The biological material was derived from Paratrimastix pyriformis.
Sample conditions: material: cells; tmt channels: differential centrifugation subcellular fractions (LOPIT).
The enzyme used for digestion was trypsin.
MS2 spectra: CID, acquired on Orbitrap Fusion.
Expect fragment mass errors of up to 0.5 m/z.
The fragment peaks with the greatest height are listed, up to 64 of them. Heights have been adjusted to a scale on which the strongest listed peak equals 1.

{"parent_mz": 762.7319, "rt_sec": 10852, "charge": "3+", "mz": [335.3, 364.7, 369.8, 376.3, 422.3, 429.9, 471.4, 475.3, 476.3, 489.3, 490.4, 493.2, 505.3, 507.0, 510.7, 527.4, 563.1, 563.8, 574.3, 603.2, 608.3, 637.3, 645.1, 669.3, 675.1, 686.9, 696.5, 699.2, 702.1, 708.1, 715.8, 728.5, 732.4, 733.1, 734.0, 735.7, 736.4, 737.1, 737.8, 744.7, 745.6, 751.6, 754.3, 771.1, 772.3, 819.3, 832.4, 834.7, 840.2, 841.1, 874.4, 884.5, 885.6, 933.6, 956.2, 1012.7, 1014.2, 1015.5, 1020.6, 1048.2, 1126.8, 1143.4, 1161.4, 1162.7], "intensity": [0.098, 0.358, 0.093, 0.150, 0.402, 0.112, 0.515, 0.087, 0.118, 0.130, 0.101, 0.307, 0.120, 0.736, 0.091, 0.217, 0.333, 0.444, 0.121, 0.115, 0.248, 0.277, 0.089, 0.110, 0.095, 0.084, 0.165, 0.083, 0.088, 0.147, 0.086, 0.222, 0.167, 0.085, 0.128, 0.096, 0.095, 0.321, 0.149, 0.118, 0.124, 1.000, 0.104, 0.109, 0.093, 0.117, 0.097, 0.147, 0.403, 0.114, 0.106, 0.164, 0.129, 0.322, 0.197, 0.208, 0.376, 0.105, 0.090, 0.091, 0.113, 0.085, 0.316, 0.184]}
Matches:
  (tmt)-AILPIFGALFDQYDASC(cam)R: 99%
Calculated monoisotopic mass: 2285.1717 Da | Precursor mass error: +0.9 ppm | Explained intensity: 30% | Bonds covered: 10 of 17 | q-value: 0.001 | From protein: Uncharacterized protein (PAPYR_3804, A0ABQ8UQV1) | Taxon: Paratrimastix pyriformis | Measured neutral mass: 2285.174 Da | Order taken from the database: A1-L3, P4-F6, D11-Y13, C17-R18
Peak annotations:
y2	335.3
y3	422.3
b7++	471.4
y4	493.2
b3	527.4
b9++	563.8
y5	608.3
y12++	702.1
y6-NH3	754.3
b13++	840.2
b8	1012.7
y8	1014.2
y9	1161.4